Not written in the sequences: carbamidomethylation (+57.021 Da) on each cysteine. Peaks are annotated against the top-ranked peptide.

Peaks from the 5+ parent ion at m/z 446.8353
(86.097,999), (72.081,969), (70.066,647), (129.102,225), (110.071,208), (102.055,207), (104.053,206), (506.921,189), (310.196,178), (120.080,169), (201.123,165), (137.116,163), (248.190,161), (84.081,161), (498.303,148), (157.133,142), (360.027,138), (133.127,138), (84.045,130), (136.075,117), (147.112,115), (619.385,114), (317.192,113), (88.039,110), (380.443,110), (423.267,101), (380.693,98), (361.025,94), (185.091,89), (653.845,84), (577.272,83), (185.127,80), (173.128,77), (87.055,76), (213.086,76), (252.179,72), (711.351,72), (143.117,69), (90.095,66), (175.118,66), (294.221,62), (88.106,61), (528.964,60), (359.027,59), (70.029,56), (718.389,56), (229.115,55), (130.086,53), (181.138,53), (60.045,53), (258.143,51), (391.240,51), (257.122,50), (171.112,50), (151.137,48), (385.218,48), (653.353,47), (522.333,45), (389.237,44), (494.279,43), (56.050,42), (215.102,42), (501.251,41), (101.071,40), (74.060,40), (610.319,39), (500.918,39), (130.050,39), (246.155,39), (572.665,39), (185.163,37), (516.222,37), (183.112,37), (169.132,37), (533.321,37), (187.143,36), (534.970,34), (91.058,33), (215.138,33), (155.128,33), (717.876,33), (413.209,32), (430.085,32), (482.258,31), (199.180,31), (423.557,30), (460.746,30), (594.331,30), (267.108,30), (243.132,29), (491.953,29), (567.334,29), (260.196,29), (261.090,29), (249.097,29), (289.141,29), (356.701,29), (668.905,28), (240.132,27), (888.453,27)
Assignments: 147.11 = y1, 74.06 = y1++, 389.24 = y3, 460.75 = y8++, 610.32 = y11++, 653.85 = y12++, 711.35 = y13++, 506.92 = y14+++, 498.30 = b6, 356.70 = b8++, 129.10 = y1-H2O, 130.09 = y1-NH3, 258.14 = y2-H2O, 257.12 = GGAA internal, 60.05 = Imm-S, 70.07 = Imm-P, 72.08 = Imm-V, 84.05 = Imm-E-H2O, 84.08 = Imm-K-NH3, 86.10 = Imm-L/I, 88.04 = Imm-D, 102.06 = Imm-E, 110.07 = Imm-H
Proposed sequence: LKGGAAVDPDSGLEHSAHVLEK, probability 90%
Modified residues: none
Chemical formula: C96H156N28O33
Cleavages seen: 8 of 21
Precursor neutral mass: 2229.140 Da

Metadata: Taxonomy: Homo sapiens. Experimental condition: strain: U2OS; material: cells; method: SILAC labelling, Q Exactive. Fragmentation mode: HCD.